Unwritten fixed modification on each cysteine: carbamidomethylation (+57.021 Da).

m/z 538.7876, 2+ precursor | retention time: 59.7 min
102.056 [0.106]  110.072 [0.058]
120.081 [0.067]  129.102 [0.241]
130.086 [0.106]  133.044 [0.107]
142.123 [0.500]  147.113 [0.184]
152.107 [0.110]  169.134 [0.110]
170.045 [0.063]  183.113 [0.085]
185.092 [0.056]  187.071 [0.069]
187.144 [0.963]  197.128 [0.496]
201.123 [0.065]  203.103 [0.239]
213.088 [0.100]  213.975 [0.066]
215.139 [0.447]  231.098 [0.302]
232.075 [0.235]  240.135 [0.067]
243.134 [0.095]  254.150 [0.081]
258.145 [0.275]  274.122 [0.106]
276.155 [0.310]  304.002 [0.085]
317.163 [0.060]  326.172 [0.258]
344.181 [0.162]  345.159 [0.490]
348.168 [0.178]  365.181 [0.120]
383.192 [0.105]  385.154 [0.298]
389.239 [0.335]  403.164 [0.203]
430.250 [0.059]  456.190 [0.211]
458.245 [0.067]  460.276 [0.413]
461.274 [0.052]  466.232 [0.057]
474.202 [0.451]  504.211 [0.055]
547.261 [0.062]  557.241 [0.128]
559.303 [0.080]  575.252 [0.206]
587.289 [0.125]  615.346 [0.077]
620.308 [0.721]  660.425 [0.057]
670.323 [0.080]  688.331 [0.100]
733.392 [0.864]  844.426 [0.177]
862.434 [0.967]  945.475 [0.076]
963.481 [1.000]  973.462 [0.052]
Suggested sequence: ITELCAIEK
Estimated probability: 0.99
Chemical formula: C46H81N11O16S
Calculated monoisotopic mass: 1075.5583 Da
Matched intensity: 78%
Cleavages seen: 8 of 8
Protein match: 5-methyltetrahydropteroyltriglutamate--homocysteine S-methyltransferase (metE, A0AAI8QHW5)
Protein's organism: Helicobacter cinaedi
Stretches of unproven order: none
Fragment matches: 102.056: Imm-E | 129.102: y1-H2O | 130.086: y1-NH3 | 133.044: Imm-C(cam) | 147.113: y1 | 187.144: a2 | 197.128: b2-H2O | 203.103: internal TE-CO | 213.088: internal TE-H2O | 215.139: b2 | 231.098: internal TE | 232.075: internal CA | 243.134: internal EL | 258.145: y2-H2O | 274.122: internal LC | 276.155: y2 | 326.172: b3-H2O | 344.181: b3 | 345.159: internal LCA | 385.154: internal ELC-H2O | 389.239: y3 | 403.164: internal ELC | 458.245: internal LCAI | 460.276: y4 | 474.202: internal ELCA | 504.211: internal TELC | 620.308: y5 | 670.323: b6-H2O | 688.331: b6 | 733.392: y6 | 844.426: y7-H2O | 862.434: y7 | 945.475: y8-H2O | 963.481: y8

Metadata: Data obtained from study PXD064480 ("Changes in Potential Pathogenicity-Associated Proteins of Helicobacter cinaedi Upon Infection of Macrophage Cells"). This sample is of Helicobacter cinaedi CCUG 18818 = ATCC BAA-847 origin. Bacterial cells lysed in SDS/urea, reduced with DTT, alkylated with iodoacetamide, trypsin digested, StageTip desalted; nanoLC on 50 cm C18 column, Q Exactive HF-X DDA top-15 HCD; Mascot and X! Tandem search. Sample details: strain: ATCC BAA-847. The proteins had been digested by trypsin.